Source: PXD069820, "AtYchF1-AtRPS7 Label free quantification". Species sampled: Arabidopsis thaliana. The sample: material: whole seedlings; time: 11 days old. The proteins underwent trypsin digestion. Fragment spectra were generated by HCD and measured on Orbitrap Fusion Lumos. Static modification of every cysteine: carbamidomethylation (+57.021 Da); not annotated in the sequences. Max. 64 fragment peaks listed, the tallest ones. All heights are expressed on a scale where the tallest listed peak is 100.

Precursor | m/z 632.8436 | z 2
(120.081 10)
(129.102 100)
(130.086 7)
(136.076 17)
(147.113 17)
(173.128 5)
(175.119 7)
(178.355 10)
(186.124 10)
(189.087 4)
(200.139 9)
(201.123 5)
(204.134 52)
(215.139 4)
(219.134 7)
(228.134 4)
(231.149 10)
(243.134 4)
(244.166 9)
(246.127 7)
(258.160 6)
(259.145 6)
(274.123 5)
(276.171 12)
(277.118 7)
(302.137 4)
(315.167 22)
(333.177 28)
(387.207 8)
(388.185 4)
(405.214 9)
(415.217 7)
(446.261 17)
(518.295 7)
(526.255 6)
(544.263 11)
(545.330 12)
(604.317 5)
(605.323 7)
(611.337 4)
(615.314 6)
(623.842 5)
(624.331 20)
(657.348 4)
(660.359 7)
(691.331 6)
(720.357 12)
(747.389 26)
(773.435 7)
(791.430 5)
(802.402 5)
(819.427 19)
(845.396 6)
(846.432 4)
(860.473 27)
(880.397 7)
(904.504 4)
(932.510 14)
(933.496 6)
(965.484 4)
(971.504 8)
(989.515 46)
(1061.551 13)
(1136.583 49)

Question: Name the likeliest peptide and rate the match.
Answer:
- KFELSDVIEGK - 0.99

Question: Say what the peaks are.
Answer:
| m/z | ion |
|---|---|
| 120.081 | immonium F |
| 129.102 | y1-H2O |
| 130.086 | y1-NH3 |
| 147.113 | y1 |
| 173.128 | int. LS-CO |
| 186.124 | y2-H2O |
| 201.123 | int. LS |
| 204.134 | y2 |
| 215.139 | int. EL-CO |
| 243.134 | int. EL |
| 258.160 | b2-H2O |
| 259.145 | b2-NH3 |
| 276.171 | b2 |
| 277.118 | int. FE |
| 302.137 | int. SDV |
| 315.167 | y3-H2O |
| 333.177 | y3 |
| 387.207 | b3-H2O |
| 388.185 | b3-NH3 |
| 405.214 | b3 |
| 415.217 | int. LSDV |
| 446.261 | y4 |
| 518.295 | b4 |
| 545.330 | y5 |
| 623.842 | precursor-H2O²⁺ |
| 624.331 | precursor-NH3²⁺ |
| 660.359 | y6 |
| 720.357 | b6 |
| 747.389 | y7 |
| 791.430 | a7 |
| 802.402 | b7-NH3 |
| 819.427 | b7 |
| 860.473 | y8 |
| 932.510 | b8 |
| 971.504 | y9-H2O |
| 989.515 | y9 |
| 1061.551 | b9 |
| 1136.583 | y10 |

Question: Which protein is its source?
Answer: Aspartate carbamoyltransferase, chloroplastic (PYRB, P49077), residues 81 to 91 (shared; other genes: 2).

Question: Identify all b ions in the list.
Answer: b2, b3, b4, b6, b7, b8 and b9.

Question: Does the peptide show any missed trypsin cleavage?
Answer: The missed-cleavage count is 1, with no cut after K1.